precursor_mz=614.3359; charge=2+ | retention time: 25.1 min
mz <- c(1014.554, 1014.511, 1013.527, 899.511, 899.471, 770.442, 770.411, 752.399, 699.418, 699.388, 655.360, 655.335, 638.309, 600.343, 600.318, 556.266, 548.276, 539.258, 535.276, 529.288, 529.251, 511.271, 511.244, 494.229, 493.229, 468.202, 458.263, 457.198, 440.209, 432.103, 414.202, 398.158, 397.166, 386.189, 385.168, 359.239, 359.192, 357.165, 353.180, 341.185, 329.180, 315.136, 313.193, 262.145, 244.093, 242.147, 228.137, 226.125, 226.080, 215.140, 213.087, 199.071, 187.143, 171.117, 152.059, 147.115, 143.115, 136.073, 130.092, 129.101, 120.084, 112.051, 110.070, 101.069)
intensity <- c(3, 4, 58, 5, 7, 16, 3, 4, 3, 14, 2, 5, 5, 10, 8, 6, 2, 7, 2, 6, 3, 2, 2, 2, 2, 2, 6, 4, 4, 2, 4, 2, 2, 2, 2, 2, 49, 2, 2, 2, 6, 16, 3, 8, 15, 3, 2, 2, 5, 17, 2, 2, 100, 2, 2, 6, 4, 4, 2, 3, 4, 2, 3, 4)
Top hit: TINEAVAAVPDK
Estimated confidence: near certain
Other candidates: none found
Modified residues: none
Elemental formula: C53H90N14O19
Theoretical neutral mass: 1226.6507 Da
Precursor error: +5.4 ppm
Matched intensity: 68%
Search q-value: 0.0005
Source protein: Pectinesterase (A0A803NZT8)
Order not fixed by the main ion series: T1-I2, A5-V6
Fragment matches: 147.115 -> y1; 262.145 -> y2; 359.192 -> y3; 458.263 -> y4; 529.288 -> y5; 600.343 -> y6; 770.442 -> y8; 899.471 -> y9; 1013.527 -> y10; 215.140 -> b2; 329.180 -> b3; 770.411 -> b8; 129.101 -> y1-H2O; 341.185 -> y3-H2O; 440.209 -> b4-H2O; 511.244 -> b5-H2O; 752.399 -> b8-H2O; 187.143 -> a2; 213.087 -> PD internal; 228.137 -> IN internal; 244.093 -> NE internal; 414.202 -> NEAV internal

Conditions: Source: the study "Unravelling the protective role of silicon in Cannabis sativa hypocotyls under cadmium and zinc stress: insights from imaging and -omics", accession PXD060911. Taxonomy: Cannabis sativa. The study asks how cadmium and zinc stress affect bast fibre formation in young hemp hypocotyls, and whether silicon protects against them. Plants were grown as control, silicon alone, cadmium, cadmium plus silicon, zinc, and zinc plus silicon, with 4 biological replicates each. Hypocotyl cell wall proteins were extracted in fractions and analysed by proteomics alongside microscopy. Experimental condition: material: hypocotyl; treatment: cadmium + silicon. Proteins were proteolysed with trypsin. The peptide ions were fragmented by CID; the mass spectrometer was TripleTOF 6600.